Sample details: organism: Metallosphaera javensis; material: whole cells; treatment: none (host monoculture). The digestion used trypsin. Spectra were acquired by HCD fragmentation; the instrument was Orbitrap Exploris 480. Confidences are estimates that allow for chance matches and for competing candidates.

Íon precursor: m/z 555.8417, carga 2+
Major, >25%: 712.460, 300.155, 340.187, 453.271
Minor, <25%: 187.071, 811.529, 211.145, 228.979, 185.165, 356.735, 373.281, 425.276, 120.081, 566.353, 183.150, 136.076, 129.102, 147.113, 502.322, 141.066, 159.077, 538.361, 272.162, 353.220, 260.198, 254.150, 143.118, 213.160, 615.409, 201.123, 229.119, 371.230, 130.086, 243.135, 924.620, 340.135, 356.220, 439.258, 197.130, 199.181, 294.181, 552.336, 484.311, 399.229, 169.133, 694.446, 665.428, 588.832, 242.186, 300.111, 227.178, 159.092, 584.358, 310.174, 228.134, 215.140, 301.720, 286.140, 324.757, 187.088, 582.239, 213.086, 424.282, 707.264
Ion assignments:
* 147.113 = y1 +K
* 260.198 = y2 +L
* 373.281 = y3 +I
* 502.322 = y4 +E
* 615.409 = y5 +L
* 712.460 = y6 +P
* 356.735 = y6²⁺
* 811.529 = y7 +V
* 924.620 = y8 +L
* 187.071 = b2 +AD
* 300.155 = b3 +L
* 399.229 = b4 +V
* 129.102 = y1-H2O
* 130.086 = y1-NH3
* 242.186 = y2-H2O
* 484.311 = y4-H2O
* 694.446 = y6-H2O
* 159.077 = a2
* 272.162 = a3
* 371.230 = a4
* 169.133 = int VP-CO
* 183.150 = int PL-CO
* 185.165 = int LV-CO
* 197.130 = int VP
* 199.181 = int IL-CO
* 201.123 = int DL-CO
* 211.145 = int PL
* 213.160 = int LV
* 215.140 = int LE-CO
* 227.178 = int IL
* 229.119 = int DL
* 243.135 = int LE
* 340.187 = int PLE
* 356.220 = int LEI
* 439.258 = int VPLE
* 453.271 = int PLEI
* 566.353 = int PLEIL
Peptide: ADLVPLEILK, almost certain
Modifications: none; Formula: C52H91N11O15; Theoretical neutral mass: 1109.6696 Da; Precursor error: -0.7 ppm; Cleavages seen: 8 of 9; Precursor neutral mass: 1109.669 Da; Residues whose order the peaks leave open: A1-D2